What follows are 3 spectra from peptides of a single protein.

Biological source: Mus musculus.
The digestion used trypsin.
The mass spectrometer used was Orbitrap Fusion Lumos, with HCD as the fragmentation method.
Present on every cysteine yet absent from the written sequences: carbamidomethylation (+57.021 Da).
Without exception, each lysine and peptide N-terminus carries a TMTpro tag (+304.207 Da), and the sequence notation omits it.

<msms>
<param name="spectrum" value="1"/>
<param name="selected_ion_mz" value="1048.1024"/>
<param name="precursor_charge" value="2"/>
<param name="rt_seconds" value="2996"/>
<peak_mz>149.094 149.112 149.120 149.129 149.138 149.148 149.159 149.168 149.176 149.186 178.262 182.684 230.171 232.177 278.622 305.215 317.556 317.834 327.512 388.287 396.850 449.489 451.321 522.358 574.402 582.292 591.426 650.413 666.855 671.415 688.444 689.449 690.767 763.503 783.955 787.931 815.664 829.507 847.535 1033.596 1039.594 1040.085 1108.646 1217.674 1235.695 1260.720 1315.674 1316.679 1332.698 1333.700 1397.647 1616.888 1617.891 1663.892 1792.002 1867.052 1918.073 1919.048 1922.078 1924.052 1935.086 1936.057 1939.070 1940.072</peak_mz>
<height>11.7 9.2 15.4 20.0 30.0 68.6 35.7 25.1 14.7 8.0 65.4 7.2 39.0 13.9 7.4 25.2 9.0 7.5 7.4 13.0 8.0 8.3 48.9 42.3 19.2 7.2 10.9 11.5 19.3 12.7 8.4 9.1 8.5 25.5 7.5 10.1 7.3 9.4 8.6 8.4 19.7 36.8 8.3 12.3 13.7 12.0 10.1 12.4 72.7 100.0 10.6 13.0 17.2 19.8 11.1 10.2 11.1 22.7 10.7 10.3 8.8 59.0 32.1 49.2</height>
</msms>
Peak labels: y1 at 451.321, y2 at 522.358, y3 at 650.413, y4 at 763.503, b2 at 574.402, b3 at 688.444, b8 at 1217.674, b9 at 1332.698, b9^2+ at 666.855, b3-NH3 at 671.415, b9-NH3 at 1315.674, prec-NH3^2+ at 1039.594, tag ion at 305.215, b9-NH3 isotope at 1316.679, b9 isotope at 1333.700
Rank 1: LRNWASGQDLQAK - confident

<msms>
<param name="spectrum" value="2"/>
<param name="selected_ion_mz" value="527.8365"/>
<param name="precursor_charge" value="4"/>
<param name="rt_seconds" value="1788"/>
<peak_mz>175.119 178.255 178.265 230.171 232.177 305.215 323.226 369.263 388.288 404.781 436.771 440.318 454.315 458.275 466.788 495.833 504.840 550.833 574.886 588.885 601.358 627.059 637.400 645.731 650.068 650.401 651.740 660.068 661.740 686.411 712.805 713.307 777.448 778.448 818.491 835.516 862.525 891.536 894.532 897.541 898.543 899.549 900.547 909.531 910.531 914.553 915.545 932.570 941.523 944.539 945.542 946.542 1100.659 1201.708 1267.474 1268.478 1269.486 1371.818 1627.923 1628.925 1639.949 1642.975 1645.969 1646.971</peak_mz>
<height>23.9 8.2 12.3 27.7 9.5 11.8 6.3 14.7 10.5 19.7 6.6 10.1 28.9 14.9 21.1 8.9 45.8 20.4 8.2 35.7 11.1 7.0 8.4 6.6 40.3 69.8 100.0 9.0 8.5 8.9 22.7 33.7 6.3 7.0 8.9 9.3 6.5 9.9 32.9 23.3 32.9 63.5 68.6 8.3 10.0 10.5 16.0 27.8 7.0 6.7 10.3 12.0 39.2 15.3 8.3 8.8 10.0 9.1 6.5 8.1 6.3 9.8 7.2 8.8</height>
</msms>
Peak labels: y1 at 175.119, y4 at 835.516, y5 at 932.570, y5^2+ at 466.788, y7 at 1100.659, y7^2+ at 550.833, y8 at 1201.708, y8^2+ at 601.358, y10 at 1371.818, y10^2+ at 686.411, b1^2+ at 369.263, b2^2+ at 404.781, b3^2+ at 454.315, b4^2+ at 504.840, b6^2+ at 588.885, y4-NH3 at 818.491, y5-NH3 at 915.545, y5-NH3^2+ at 458.275, b4-H2O^2+ at 495.833, tag ion at 305.215
Rank 1: KAVTPAPPMKR - confident

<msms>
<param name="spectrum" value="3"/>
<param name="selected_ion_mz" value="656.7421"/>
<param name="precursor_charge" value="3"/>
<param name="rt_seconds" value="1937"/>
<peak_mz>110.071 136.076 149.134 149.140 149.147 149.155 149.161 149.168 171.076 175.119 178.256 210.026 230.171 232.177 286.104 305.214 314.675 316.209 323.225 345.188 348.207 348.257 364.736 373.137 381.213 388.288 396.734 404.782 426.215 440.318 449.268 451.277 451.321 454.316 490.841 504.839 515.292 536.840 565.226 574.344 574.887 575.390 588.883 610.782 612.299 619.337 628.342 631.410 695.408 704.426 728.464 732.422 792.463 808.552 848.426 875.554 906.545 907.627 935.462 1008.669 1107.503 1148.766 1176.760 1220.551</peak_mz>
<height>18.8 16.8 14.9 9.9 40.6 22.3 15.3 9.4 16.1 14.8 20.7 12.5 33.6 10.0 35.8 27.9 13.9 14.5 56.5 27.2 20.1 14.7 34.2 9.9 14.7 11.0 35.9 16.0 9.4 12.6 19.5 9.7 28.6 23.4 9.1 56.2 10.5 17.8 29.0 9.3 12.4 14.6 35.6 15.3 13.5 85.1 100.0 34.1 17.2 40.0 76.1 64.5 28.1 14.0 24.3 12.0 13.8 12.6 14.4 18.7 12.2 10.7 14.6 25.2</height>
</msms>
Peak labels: y1 at 451.321, y3 at 695.408, y3^2+ at 348.207, y4 at 792.463, y4^2+ at 396.734, b2 at 808.552, b2^2+ at 404.782, b3 at 907.627, b3^2+ at 454.316, b4 at 1008.669, b4^2+ at 504.839, b6 at 1176.760, b6^2+ at 588.883, y3-CH4SO at 631.410, y3-CH4SO^2+ at 316.209, y4-CH4SO at 728.464, y4-CH4SO^2+ at 364.736, a6 at 1148.766, tag ion at 305.214
Rank 1: KAVTPAPPM(+15.99)K - confident

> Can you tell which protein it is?
NADH dehydrogenase [ubiquinone] 1 alpha subcomplex subunit 7 (Ndufa7, Q9Z1P6).

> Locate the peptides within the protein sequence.
LRNWASGQDLQAK (11-23), KAVTPAPPMK (93-102), KAVTPAPPMKR (93-103).

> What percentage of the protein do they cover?
The protein has 113 residues and they cover 24 of them (21%).